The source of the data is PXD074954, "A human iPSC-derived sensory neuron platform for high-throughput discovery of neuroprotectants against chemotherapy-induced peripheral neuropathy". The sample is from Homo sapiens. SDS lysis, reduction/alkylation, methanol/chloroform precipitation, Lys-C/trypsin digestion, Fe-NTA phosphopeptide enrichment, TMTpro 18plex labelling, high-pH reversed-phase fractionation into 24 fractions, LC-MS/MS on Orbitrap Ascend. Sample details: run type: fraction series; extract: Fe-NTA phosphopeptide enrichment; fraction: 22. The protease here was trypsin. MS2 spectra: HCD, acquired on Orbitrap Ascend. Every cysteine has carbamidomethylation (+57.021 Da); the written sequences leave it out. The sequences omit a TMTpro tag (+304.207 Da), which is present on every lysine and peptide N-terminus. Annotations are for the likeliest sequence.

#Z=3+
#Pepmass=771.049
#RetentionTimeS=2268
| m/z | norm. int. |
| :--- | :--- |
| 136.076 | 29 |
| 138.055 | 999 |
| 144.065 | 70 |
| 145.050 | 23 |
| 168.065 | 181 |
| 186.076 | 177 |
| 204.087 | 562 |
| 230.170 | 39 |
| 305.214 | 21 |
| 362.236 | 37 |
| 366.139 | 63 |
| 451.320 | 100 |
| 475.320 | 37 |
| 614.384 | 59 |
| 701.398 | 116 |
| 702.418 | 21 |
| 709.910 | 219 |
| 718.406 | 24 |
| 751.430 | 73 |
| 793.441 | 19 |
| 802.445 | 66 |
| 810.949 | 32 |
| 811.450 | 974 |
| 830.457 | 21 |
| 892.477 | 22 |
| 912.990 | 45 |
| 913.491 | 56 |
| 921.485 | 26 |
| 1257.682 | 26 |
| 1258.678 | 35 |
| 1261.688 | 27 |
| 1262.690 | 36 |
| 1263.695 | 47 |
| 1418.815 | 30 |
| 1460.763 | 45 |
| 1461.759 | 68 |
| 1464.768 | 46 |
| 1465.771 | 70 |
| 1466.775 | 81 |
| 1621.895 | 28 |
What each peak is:
451.32 → y1 +K
614.38 → y2 +Y
830.46 → y4 +ES
362.24 → b1 +G
475.32 → b2 +I
718.41 → b4 +NE
138.06 → ox HexNAc fragment
144.07 → ox HexNAc fragment
168.07 → ox HexNAc-2H2O
186.08 → ox HexNAc-H2O
204.09 → ox HexNAc
366.14 → ox HexHexNAc
709.91 → Y0 2+
811.45 → Y1 2+
912.99 → Y2 2+
1418.82 → Y0
1621.90 → Y1
136.08 → imm. Y
305.21 → tag ion
913.49 → Y2 2+ isotope
Peptide candidates:
- GIN[Glycan:HexNAc2Hex3]ESYK - 90%
Mods: an N-glycan of composition HexNAc2Hex3 on N3 | Molecular formula: C85[13C]14H161N13[15N]4O44 | Monoisotopic mass: 2310.1234 Da | Intensity explained: 80% | Cleavages seen: 6 of 6 | From protein: Palmitoyl-protein thioesterase 1 (PPT1, P50897) | Location: 210-216 | Order taken from the database: none